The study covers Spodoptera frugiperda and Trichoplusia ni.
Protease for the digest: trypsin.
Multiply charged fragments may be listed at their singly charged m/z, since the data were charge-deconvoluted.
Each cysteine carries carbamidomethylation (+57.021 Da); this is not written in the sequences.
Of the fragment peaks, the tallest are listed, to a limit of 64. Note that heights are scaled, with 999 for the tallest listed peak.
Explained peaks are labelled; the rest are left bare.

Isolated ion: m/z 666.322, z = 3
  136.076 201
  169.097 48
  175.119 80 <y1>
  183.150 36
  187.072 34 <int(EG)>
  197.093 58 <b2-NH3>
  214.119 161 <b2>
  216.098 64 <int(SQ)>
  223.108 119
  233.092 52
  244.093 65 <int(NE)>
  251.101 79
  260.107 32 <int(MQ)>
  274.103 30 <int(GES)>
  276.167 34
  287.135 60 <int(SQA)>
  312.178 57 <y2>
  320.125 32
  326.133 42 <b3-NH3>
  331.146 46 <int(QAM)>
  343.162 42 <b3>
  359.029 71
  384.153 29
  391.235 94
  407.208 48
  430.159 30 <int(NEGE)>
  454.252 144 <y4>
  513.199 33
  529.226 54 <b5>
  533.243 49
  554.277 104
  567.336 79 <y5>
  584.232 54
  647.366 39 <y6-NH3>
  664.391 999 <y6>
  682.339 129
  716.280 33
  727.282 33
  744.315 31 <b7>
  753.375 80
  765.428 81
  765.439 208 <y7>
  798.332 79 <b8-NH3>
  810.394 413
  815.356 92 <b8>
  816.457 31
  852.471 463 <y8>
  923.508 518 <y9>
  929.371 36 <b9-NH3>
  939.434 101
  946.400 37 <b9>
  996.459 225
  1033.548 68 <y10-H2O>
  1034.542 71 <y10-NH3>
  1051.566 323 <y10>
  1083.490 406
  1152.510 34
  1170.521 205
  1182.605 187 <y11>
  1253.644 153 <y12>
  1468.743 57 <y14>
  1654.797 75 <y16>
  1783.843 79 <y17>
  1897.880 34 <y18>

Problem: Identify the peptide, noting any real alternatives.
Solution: VNEGESQAMQASTPLAAHR, 99%

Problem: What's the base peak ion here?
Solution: That's y6 at m/z 664.391, in other words the last 6 residues (PLAAHR), charge 1+.

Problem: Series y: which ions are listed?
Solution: y1, y2, y4, y5, y6, y7, y8, y9, y10, y11, y12, y14, y16, y17 and y18.